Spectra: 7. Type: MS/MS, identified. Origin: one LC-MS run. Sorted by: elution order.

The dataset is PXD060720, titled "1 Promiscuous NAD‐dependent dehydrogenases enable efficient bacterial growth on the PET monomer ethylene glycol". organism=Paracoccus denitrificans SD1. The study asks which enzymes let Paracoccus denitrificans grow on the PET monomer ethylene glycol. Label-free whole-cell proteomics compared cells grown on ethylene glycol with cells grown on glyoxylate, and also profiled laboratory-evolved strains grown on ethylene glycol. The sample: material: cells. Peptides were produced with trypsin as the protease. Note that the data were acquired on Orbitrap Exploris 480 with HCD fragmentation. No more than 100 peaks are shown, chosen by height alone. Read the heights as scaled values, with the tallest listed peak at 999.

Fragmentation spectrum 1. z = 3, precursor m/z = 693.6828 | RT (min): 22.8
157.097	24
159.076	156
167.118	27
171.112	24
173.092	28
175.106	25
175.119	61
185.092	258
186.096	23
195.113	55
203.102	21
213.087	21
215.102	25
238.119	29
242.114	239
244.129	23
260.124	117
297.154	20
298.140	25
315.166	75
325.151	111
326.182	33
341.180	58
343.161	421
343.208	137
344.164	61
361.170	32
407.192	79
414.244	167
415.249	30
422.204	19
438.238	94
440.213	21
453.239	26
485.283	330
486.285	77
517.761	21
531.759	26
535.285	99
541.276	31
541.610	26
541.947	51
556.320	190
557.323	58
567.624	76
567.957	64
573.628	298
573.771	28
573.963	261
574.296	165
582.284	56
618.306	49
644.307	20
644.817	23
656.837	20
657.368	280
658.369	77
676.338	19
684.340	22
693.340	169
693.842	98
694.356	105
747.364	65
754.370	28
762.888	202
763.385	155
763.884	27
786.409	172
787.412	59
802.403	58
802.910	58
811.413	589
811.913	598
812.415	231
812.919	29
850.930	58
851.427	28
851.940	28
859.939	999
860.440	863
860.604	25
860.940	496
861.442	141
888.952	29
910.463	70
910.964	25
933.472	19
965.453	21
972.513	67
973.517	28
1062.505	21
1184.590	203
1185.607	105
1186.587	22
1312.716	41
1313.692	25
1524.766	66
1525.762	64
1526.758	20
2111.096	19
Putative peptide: SATTPPPDKPDSVETAAAPAR, confident
Formula: C88H143N25O33
Mass error: -0.7 ppm
Intensity explained: 79%
Bonds covered: 14 of 20
Explained peaks: b2 = 159.076, PP-CO internal = 167.118, AT internal = 173.092, TT-CO internal = 175.106, y1 = 175.119, PD-CO internal = 185.092, PD-CO internal iso1 = 186.096, PP internal = 195.113, TT internal = 203.102, PD internal = 213.087, b3-H2O = 242.114, DK internal = 244.129, b3 = 260.124, TAAA internal = 315.166, y3-NH3 = 326.182, PDK internal = 341.180, b4-H2O = 343.161, y3 = 343.208, b4-H2O iso1 = 344.164, b4 = 361.170, PPPD internal = 407.192, y4 = 414.244, y4 iso1 = 415.249, PPDK internal = 438.238, b5-H2O = 440.213, y5 = 485.283, y5 iso1 = 486.285, PPPDK internal = 535.285, y6 = 556.320, y6 iso1 = 557.323, y7 = 657.368, y7 iso1 = 658.369, y15-NH3++ = 754.370, y15++ = 762.888, y15++ iso1 = 763.385, y15++ iso2 = 763.884, y8 = 786.409, y8 iso1 = 787.412, y16-H2O++ = 802.403, y16-H2O++ iso1 = 802.910, y16++ = 811.413, y16++ iso1 = 811.913, y16++ iso2 = 812.415, y16++ iso3 = 812.919, y17-H2O++ = 850.930, y17-H2O++ iso1 = 851.427, y17++ = 859.939, y17++ iso1 = 860.440, y17++ iso2 = 860.940, y17++ iso3 = 861.442, y18++ = 910.463, y18++ iso1 = 910.964, y10 = 972.513, y10 iso1 = 973.517, y12 = 1184.590, y15 = 1524.766, y15 iso1 = 1525.762, y15 iso2 = 1526.758

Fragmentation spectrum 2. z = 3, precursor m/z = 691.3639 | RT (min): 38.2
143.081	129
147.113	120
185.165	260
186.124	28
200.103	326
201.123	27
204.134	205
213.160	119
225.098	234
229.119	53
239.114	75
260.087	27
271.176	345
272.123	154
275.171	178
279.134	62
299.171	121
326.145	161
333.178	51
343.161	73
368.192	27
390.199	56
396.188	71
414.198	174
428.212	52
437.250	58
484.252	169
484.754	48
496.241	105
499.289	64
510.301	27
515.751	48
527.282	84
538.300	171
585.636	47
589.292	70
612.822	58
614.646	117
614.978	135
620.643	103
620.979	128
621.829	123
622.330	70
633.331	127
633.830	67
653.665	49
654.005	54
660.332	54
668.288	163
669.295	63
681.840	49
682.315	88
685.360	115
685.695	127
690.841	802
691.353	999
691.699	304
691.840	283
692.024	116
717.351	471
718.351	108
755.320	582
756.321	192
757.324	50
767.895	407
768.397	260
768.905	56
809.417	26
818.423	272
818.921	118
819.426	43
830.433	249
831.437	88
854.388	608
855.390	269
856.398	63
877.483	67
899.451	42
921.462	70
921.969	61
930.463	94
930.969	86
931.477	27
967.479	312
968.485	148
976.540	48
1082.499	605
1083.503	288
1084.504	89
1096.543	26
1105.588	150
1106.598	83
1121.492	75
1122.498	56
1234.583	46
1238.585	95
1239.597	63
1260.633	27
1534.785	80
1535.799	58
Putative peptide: IVSHTPIEVEHLGAAQDAGK, confident
Formula: C90H146N26O30
Mass error: +0.0 ppm
Intensity explained: 43%
Bonds covered: 15 of 19
Explained peaks: AA internal = 143.081, y1 = 147.113, a2 = 185.165, y2-H2O = 186.124, AQ internal = 200.103, EV-CO internal = 201.123, y2 = 204.134, b2 = 213.160, SH internal = 225.098, EV internal = 229.119, HT internal = 239.114, y3 = 275.171, SHT internal = 326.145, y4 = 390.199, b4 = 437.250, y10++ = 484.252, y10++ iso1 = 484.754, a5 = 510.301, b5 = 538.300, y6 = 589.292, b11-H2O++ = 612.822, y18+++ = 620.643, y18+++ iso1 = 620.979, b11++ = 621.829, b11++ iso1 = 622.330, y19+++ = 653.665, y19+++ iso1 = 654.005, y7 = 660.332, precursor-H2O+++ = 685.360, precursor-H2O+++ iso1 = 685.695, y8 = 717.351, y8 iso1 = 718.351, y15++ = 767.895, y15++ iso1 = 768.397, y15++ iso2 = 768.905, y16-H2O++ = 809.417, y16++ = 818.423, y16++ iso1 = 818.921, y16++ iso2 = 819.426, y9 = 830.433, y9 iso1 = 831.437, b8 = 877.483, b17++ = 899.451, y18-H2O++ = 921.462, y18-H2O++ iso1 = 921.969, y18++ = 930.463, y18++ iso1 = 930.969, y18++ iso2 = 931.477, b9 = 976.540, y11 = 1096.543, b10 = 1105.588, b10 iso1 = 1106.598, y15 = 1534.785, y15 iso1 = 1535.799

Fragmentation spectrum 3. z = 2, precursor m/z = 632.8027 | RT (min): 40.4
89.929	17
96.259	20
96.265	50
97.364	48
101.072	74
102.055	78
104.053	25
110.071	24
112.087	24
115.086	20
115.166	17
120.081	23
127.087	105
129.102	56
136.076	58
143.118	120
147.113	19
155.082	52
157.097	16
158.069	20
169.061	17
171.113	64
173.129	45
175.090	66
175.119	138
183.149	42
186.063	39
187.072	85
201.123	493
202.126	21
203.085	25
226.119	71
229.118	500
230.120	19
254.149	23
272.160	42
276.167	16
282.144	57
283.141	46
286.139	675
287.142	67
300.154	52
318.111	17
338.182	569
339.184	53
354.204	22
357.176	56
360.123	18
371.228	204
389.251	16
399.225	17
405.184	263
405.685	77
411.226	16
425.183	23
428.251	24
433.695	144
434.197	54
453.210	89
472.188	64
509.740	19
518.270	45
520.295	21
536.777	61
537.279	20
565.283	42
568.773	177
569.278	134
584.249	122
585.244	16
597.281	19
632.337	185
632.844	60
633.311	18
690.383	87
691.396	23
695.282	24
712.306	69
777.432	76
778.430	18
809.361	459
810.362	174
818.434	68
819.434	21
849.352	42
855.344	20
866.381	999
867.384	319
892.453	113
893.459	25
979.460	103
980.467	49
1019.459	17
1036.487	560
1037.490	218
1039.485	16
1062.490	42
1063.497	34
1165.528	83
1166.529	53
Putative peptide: VEGLGPQMDYR, confident
Formula: C54H85N15O18S
Mass error: -0.7 ppm
Intensity explained: 78%
Bonds covered: 10 of 10
Explained peaks: Imm-Q = 101.072, Imm-E = 102.055, Imm-M = 104.053, Imm-R-NH3 = 112.087, GP-CO internal = 127.087, Imm-Y = 136.076, GL-CO internal = 143.118, GP internal = 155.082, EG-H2O internal = 169.061, GL internal = 171.113, y1 = 175.119, EG internal = 187.072, a2 = 201.123, a2 iso1 = 202.126, b2 = 229.118, b2 iso1 = 230.120, EGL-H2O internal = 282.144, GPQ internal = 283.141, b3 = 286.139, b3 iso1 = 287.142, EGL internal = 300.154, y2 = 338.182, y2 iso1 = 339.184, EGLG internal = 357.176, a4 = 371.228, b4 = 399.225, y6++ = 405.184, y6++ iso1 = 405.685, y7-NH3++ = 425.183, y7++ = 433.695, y7++ iso1 = 434.197, y3 = 453.210, PQMD internal = 472.188, y9-H2O++ = 509.740, y4 = 584.249, y5-NH3 = 695.282, y5 = 712.306, y6 = 809.361, y6 iso1 = 810.362, y7-NH3 = 849.352, y7 = 866.381, y7 iso1 = 867.384, y8 = 979.460, y8 iso1 = 980.467, y9-NH3 = 1019.459, y9 = 1036.487, y9 iso1 = 1037.490, y10 = 1165.528, y10 iso1 = 1166.529
Likely co-fragmented peptide: AGPM[Oxidation]DSGLMLTR/2 at m/z 632.80, with b3 = 226.119, y2 = 276.167, y3 = 389.251, y4 = 520.295, y7 = 777.432, y8 = 892.453, y9 = 1039.485

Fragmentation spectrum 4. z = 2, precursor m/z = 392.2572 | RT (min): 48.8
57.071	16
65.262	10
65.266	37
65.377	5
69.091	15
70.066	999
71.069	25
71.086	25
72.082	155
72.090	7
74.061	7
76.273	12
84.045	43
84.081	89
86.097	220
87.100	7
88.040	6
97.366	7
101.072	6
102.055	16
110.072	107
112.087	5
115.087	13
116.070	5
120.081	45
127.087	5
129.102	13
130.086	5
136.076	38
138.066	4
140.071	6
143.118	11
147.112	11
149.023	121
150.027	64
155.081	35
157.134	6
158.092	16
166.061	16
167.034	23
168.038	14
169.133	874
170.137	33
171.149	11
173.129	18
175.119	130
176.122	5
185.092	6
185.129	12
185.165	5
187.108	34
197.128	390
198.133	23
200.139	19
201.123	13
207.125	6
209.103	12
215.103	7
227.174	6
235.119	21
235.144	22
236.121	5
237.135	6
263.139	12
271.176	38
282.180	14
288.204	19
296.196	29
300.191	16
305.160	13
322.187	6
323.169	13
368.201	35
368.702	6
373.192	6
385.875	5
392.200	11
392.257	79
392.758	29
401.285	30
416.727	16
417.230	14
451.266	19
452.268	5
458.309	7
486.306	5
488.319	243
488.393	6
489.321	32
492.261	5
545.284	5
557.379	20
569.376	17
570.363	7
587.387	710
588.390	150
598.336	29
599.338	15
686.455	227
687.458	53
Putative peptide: PVVSLLR, fairly confident
Formula: C36H66N10O9
Mass error: -2.0 ppm
Intensity explained: 79%
Bonds covered: 6 of 6
Explained peaks: Imm-P = 70.066, Imm-P iso1 = 71.069, Imm-V = 72.082, Imm-L/I = 86.097, Imm-L/I iso1 = 87.100, Imm-R-NH3 = 112.087, y1-NH3 = 158.092, a2 = 169.133, a2 iso1 = 170.137, SL-CO internal = 173.129, y1 = 175.119, y1 iso1 = 176.122, VS internal = 187.108, b2 = 197.128, b2 iso1 = 198.133, SL internal = 201.123, LL internal = 227.174, y2-NH3 = 271.176, VSL-H2O internal = 282.180, y2 = 288.204, b3 = 296.196, VSL internal = 300.191, precursor++ = 392.257, precursor++ iso1 = 392.758, y3 = 401.285, y4 = 488.319, y4 iso1 = 489.321, y5-H2O = 569.376, y5-NH3 = 570.363, y5 = 587.387, y5 iso1 = 588.390, y6 = 686.455, y6 iso1 = 687.458

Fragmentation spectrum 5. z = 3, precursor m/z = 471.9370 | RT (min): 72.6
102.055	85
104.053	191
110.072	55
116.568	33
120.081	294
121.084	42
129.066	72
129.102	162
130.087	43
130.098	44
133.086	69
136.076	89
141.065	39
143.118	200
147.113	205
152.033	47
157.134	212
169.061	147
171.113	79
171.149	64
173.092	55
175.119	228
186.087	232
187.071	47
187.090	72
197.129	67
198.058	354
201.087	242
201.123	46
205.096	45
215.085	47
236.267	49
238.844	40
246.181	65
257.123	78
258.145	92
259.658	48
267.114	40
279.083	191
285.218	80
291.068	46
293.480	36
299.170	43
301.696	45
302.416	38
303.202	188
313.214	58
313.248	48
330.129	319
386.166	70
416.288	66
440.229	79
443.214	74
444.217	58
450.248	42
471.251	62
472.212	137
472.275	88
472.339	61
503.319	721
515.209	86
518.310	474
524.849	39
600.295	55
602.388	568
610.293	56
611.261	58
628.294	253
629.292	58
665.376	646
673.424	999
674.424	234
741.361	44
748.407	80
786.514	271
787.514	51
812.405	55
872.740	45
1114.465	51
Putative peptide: GQAEEIIAVSIGVK, confident
Formula: C62H108N16O21
Mass error: +1.2 ppm
Intensity explained: 55%
Bonds covered: 12 of 13
Explained peaks: Imm-E = 102.055, y1-H2O = 129.102, y1-NH3 = 130.087, AV-CO internal = 143.118, y1 = 147.113, b2-NH3 = 169.061, AV internal = 171.113, AE-CO internal = 173.092, b2 = 186.087, b2 iso1 = 187.090, AE internal = 201.087, SI internal = 201.123, y2 = 246.181, b3 = 257.123, AVS internal = 258.145, y6++ = 301.696, y3 = 303.202, AEE internal = 330.129, b4 = 386.166, y4 = 416.288, AEEI internal = 443.214, y5 = 503.319, b5 = 515.209, a6 = 600.295, y6 = 602.388, b6-NH3 = 611.261, b6 = 628.294, b6 iso1 = 629.292, y7 = 673.424, y7 iso1 = 674.424, y8 = 786.514, y8 iso1 = 787.514

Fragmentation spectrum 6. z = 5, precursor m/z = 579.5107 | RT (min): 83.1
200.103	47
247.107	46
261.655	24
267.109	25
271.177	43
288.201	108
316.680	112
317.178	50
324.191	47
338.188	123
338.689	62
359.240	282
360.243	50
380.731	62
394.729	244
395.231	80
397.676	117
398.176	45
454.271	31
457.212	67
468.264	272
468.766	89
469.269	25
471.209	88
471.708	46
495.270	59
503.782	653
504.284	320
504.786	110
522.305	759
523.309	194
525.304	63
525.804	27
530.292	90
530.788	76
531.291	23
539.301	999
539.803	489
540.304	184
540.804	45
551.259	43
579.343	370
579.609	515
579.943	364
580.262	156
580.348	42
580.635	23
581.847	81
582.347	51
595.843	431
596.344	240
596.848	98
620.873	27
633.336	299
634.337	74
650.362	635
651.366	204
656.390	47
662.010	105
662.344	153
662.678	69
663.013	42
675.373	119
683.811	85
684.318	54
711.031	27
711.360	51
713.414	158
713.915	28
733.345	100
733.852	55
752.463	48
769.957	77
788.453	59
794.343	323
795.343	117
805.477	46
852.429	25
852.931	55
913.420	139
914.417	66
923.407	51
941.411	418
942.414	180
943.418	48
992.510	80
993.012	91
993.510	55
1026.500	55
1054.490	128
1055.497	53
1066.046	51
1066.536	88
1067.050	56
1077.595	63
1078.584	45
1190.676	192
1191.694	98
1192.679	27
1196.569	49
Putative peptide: QVRPGHLFAALPGSATHGGEFIQYALR, confident
Formula: C132H201N39O35
Mass error: +0.8 ppm
Intensity explained: 62%
Bonds covered: 12 of 26
Explained peaks: y4++ = 261.655, y2-NH3 = 271.177, y2 = 288.201, b6++ = 338.188, b6++ iso1 = 338.689, y3 = 359.240, y3 iso1 = 360.243, b7++ = 394.729, b7++ iso1 = 395.231, b8++ = 468.264, b8++ iso1 = 468.766, b8++ iso2 = 469.269, b9-NH3++ = 495.270, b9++ = 503.782, b9++ iso1 = 504.284, b9++ iso2 = 504.786, y4 = 522.305, y4 iso1 = 523.309, b10-H2O++ = 530.292, b10-H2O++ iso1 = 530.788, b10-H2O++ iso2 = 531.291, b10++ = 539.301, b10++ iso1 = 539.803, b10++ iso2 = 540.304, b10++ iso3 = 540.804, PGSATH internal = 551.259, b11++ = 595.843, b11++ iso1 = 596.344, b11++ iso2 = 596.848, y5-NH3 = 633.336, y5-NH3 iso1 = 634.337, y5 = 650.362, y5 iso1 = 651.366, b20+++ = 662.010, b20+++ iso1 = 662.344, b20+++ iso2 = 662.678, b20+++ iso3 = 663.013, b6 = 675.373, b21+++ = 711.031, b21+++ iso1 = 711.360, b7 = 788.453, y16++ = 852.429, b20++ = 992.510, b20++ iso1 = 993.012, b20++ iso2 = 993.510, b21++ = 1066.046, b10 = 1077.595, b11 = 1190.676

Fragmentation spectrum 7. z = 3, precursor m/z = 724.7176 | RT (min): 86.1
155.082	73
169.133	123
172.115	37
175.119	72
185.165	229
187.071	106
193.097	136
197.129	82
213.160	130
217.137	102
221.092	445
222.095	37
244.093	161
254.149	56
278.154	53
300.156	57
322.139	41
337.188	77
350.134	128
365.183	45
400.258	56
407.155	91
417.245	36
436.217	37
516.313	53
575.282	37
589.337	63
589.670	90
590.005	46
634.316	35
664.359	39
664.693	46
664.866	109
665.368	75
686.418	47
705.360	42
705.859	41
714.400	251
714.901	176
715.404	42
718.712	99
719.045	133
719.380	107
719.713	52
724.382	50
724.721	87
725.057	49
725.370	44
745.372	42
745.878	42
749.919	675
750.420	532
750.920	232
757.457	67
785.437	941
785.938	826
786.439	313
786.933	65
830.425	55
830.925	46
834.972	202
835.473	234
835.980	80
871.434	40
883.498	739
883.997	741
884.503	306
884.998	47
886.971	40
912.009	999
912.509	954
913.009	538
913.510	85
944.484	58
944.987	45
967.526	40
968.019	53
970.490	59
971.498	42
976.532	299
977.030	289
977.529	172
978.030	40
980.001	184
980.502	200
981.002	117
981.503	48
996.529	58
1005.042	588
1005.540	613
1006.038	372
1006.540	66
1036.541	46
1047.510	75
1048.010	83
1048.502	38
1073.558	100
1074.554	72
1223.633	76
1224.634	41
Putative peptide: YGEGPVAAVVRPGSLVQMWR, confident
Formula: C98H154N28O26S
Mass error: -0.0 ppm
Intensity explained: 84%
Bonds covered: 11 of 19
Explained peaks: GP internal = 155.082, PV-CO internal = 169.133, y1 = 175.119, LV-CO internal = 185.165, GE internal = 187.071, a2 = 193.097, PV internal = 197.129, LV internal = 213.160, b2 = 221.092, b2 iso1 = 222.095, GEG internal = 244.093, GPV internal = 254.149, a3 = 322.139, b3 = 350.134, b4 = 407.155, y11++ = 664.866, y11++ iso1 = 665.368, y12++ = 714.400, y12++ iso1 = 714.901, y12++ iso2 = 715.404, precursor-H2O+++ = 718.712, precursor-H2O+++ iso1 = 719.045, precursor-H2O+++ iso2 = 719.380, precursor-H2O+++ iso3 = 719.713, precursor+++ = 724.721, precursor+++ iso1 = 725.057, y13++ = 749.919, y13++ iso1 = 750.420, y13++ iso2 = 750.920, y14++ = 785.437, y14++ iso1 = 785.938, y14++ iso2 = 786.439, y15++ = 834.972, y15++ iso1 = 835.473, y15++ iso2 = 835.980, y16++ = 883.498, y16++ iso1 = 883.997, y16++ iso2 = 884.503, y16++ iso3 = 884.998, y17++ = 912.009, y17++ iso1 = 912.509, y17++ iso2 = 913.009, y17++ iso3 = 913.510, y18-H2O++ = 967.526, y18-NH3++ = 968.019, y18++ = 976.532, y18++ iso1 = 977.030, y18++ iso2 = 977.529, y18++ iso3 = 978.030, y19-NH3++ = 996.529, y19++ = 1005.042, y19++ iso1 = 1005.540, y19++ iso2 = 1006.038, y19++ iso3 = 1006.540, y9 = 1073.558, y9 iso1 = 1074.554